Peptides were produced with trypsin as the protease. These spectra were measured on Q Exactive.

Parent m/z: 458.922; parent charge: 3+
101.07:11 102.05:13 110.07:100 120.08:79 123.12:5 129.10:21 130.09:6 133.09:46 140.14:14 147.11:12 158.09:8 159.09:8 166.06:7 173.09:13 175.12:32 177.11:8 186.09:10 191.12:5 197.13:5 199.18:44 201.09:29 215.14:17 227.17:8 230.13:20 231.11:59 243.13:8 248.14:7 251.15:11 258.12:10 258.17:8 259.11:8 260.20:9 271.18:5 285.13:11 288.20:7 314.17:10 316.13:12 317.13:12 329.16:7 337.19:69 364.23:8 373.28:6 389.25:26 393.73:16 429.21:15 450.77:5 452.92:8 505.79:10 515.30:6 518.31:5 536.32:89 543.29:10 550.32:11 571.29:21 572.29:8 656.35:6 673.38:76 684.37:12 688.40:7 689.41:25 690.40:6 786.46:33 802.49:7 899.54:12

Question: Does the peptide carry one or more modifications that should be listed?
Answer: Modifications to report: none.

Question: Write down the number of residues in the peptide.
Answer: The peptide has 11 residues.

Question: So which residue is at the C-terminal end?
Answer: Arginine, i.e. R.

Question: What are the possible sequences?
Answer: QFAEILHFTLR, 99%

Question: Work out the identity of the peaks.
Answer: a1 101.07, imm. E 102.05, imm. H 110.07, imm. F 120.08, y1-NH3 158.09, internal AE-CO 173.09, y1 175.12, internal TL-H2O 197.13, internal IL-CO 199.18, internal AE 201.09, internal TL 215.14, internal IL 227.17, internal EI 243.13, a2 248.14, internal LH 251.15, b2-H2O 258.12, b2-NH3 259.11, y2-NH3 271.18, internal HF 285.13, y2 288.20, internal AEI 314.17, b3-H2O 329.16, y5 2+ 337.19, internal ILH 364.23, y3 389.25, y6 2+ 393.73, precursor-H2O 3+ 452.92, y8-H2O 2+ 505.79, y4-H2O 518.31, y4 536.32, y9 2+ 550.32, b5-H2O 571.29, y5-NH3 656.35, y5 673.38, b6-H2O 684.37, y6 786.46, y7 899.54

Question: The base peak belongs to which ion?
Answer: Peak at m/z 110.07, assigned imm. H: the immonium ion of histidine.